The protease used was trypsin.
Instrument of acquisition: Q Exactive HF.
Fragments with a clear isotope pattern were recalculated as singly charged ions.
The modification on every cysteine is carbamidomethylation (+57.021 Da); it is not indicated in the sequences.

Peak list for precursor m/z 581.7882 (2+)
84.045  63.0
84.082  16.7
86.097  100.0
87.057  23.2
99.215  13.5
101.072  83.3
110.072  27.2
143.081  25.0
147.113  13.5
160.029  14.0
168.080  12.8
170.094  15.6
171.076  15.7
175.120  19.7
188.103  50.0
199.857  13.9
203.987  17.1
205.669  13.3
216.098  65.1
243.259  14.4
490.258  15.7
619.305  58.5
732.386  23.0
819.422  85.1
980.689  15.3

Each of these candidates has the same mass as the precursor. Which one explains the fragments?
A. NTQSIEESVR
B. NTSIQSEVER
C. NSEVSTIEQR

Choose A, NTQSIEESVR.

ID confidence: very strong
Annotated peaks: imm. L/I (86.097); y7+ (819.422); imm. Q (101.072); b2+ (216.098); imm. E-H2O (84.045); y5+ (619.305); a2+ (188.103); a1+ (87.057); y6+ (732.386); y1+ (175.120); y4+ (490.258)